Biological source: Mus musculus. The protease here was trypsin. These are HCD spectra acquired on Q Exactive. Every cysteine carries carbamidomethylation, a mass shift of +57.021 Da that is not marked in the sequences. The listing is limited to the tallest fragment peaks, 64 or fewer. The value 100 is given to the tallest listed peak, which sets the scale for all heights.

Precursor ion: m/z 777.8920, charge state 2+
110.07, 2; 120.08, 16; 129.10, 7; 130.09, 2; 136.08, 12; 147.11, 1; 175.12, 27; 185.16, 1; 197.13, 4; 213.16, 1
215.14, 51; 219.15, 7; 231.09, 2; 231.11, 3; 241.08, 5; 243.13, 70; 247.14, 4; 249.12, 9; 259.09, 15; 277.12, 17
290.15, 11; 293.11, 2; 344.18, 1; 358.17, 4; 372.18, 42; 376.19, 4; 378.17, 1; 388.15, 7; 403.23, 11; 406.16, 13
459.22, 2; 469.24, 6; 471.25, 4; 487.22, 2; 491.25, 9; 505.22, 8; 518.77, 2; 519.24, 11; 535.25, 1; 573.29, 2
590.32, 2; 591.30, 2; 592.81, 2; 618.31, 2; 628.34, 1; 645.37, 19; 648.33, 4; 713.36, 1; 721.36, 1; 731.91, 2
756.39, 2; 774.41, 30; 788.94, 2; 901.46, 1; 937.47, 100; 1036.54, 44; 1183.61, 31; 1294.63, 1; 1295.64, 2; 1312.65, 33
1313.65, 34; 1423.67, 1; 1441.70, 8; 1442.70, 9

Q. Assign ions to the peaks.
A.
m/z 175.12: y1
m/z 290.15: y2
m/z 403.23: y3
m/z 645.37: y4
m/z 774.41: y5
m/z 937.47: y6
m/z 469.24: y6²⁺
m/z 1036.54: y7
m/z 518.77: y7²⁺
m/z 1183.61: y8
m/z 1312.65: y9
m/z 1441.70: y10
m/z 243.13: b2
m/z 372.18: b3
m/z 519.24: b4
m/z 618.31: b5
m/z 628.34: y4-NH3
m/z 756.39: y5-H2O
m/z 1423.67: y10-H2O
m/z 215.14: a2
m/z 344.18: a3
m/z 491.25: a4
m/z 590.32: a5
m/z 219.15: int FV-CO
m/z 241.08: int EE-H2O
m/z 247.14: int FV
m/z 249.12: int EF-CO
m/z 259.09: int EE
m/z 277.12: int EF
m/z 293.11: int YE
m/z 358.17: int EFV-H2O
m/z 376.19: int EFV
m/z 388.15: int EEF-H2O
m/z 406.16: int EEF
m/z 471.25: int K[GG]LD
m/z 505.22: int EEFV
m/z 535.25: int YEK[GG]
m/z 648.33: int YEK[GG]L
m/z 120.08: immonium F
m/z 136.08: immonium Y
m/z 1313.65: y9 13C
m/z 1442.70: y10 13C

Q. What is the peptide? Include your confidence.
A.
* IEEFVYEK[GG]LDR | high

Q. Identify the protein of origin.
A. Endophilin-B1 (Sh3glb1, Q9JK48), residues 75 to 85.

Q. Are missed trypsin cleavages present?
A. No missed sites.